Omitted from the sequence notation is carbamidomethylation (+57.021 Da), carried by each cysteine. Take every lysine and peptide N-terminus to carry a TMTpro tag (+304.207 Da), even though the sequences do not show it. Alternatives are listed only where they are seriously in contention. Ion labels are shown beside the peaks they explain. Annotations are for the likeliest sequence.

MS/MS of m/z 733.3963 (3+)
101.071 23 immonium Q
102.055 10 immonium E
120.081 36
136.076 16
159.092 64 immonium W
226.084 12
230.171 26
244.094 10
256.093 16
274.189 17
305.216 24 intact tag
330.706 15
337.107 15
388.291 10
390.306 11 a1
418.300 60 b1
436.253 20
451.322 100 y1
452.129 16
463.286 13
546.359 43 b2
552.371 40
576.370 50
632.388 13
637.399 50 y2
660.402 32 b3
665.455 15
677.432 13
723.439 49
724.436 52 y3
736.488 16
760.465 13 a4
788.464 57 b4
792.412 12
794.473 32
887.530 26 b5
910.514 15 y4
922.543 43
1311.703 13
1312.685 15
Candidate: LQNQVNGTEWSWK (0.90)
Chemical formula: C87[13C]14H154N22[15N]4O28
Calculated mass: 2197.1777 Da
Precursor mass error: -4.8 ppm
Share of listed intensity explained: 52%
Cleavages seen: 9 of 12
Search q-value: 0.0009
Organism: Mus musculus
Stretches of unproven order: N6-E9
Probable second peptide in the scan: SALFAQLNQGEAITK (3+, m/z 733.76): b2 463.29, y2 552.37, b3 576.37, y3 665.46, b4 723.44, y4 736.49, b5 794.47

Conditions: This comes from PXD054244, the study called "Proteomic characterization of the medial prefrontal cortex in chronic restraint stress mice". In terms of species, the sample is from Mus musculus. Sample conditions: material: medial prefrontal cortex. Digest: trypsin. Instrument for these spectra: Orbitrap Fusion Lumos.